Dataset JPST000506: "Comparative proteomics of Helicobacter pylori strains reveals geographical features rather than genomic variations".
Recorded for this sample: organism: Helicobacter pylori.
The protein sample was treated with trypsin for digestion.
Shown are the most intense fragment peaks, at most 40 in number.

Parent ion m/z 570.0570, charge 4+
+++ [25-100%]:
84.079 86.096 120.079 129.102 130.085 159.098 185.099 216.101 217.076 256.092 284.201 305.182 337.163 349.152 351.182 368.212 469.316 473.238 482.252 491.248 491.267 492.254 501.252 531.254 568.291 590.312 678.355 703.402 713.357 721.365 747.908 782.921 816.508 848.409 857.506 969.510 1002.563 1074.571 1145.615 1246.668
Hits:
  NTTPSIVAFTDKGEILVGESAK - 90%
Formula: C100H165N25O35
Calculated mass: 2276.1900 Da
Mass error: +3.9 ppm
Intensity explained: 51%
Protein match: Chaperone protein DnaK (dnaK, P55994)
Measured neutral mass: 2276.199 Da
Labelled peaks: K-NH3 immonium = 84.079; L/I immonium = 86.096; F immonium = 120.079; y1-H2O = 129.102; y1-NH3 = 130.085; b2 = 216.101; internal IVA = 284.201; y3 = 305.182; y5-H2O = 473.238; y5 = 491.248; internal FTDK = 492.254; y6 = 590.312; y7 = 703.402; b7 = 713.357; y15^2+ = 782.921; y8 = 816.508; y10 = 1002.563